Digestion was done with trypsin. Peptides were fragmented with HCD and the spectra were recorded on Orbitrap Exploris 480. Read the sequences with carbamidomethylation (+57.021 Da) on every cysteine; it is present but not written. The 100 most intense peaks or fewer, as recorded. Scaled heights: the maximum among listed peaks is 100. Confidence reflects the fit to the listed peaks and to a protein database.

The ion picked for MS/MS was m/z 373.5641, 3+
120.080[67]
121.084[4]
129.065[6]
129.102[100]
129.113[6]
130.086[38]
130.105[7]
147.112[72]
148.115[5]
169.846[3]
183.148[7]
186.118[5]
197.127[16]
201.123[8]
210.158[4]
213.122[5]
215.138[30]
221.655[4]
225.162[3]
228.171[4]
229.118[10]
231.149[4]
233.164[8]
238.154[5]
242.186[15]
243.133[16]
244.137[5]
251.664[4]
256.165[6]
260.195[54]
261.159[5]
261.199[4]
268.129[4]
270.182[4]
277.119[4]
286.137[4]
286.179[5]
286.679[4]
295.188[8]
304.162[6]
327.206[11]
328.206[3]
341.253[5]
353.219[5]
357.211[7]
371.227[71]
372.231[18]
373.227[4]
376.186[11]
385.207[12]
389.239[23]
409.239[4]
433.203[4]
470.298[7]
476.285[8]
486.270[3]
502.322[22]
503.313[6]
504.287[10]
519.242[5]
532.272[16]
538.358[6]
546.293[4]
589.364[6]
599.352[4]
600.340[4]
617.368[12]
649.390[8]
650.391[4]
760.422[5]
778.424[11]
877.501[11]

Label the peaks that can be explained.
y1 +K = 147.112, y2 +I = 260.195, y3 +E = 389.239, y4 +I = 502.322, y4++ = 251.664, y5 +F = 649.390, y6 +E = 778.424, y7 +V = 877.501, b2 +IK = 242.186, b3 +V = 341.253, b4 +E = 470.298, b5 +F = 617.368, y1-H2O = 129.102, y1-NH3 = 130.086, y3-H2O = 371.227, y3-H2O++ = 186.118, y6-H2O = 760.422, b2-NH3 = 225.162, b5-H2O = 599.352, b5-NH3 = 600.340, b6-NH3++ = 357.211, a5 = 589.364, int. VE-CO = 201.123, int. IE-CO = 215.138, int. KV = 228.171, int. VE = 229.118, int. FI-CO = 233.164, int. IE = 243.133, int. FI = 261.159, int. EF = 277.119, int. VEF = 376.186, int. EFIE = 519.242, F immonium = 120.080, F immonium M+1 = 121.084, y1-H2O M+1 = 130.105, y1 M+1 = 148.115, int. IE M+1 = 244.137, y2 M+1 = 261.199, y3-H2O M+1 = 372.231, y5 M+1 = 650.391

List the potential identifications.
IKVEFIEIK
Reliability: very high
Alternative assignments: none in contention

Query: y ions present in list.
y1, y2, y3, y4, y5, y6 and y7.

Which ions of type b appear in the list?
b2, b3, b4 and b5.

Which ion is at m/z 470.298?
m/z 470.298 is labelled b4, which refers to the first 4 residues (IKVE), charge 1+.

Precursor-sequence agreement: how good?
We calculate m/z 373.5655, so the error is -3.8 ppm.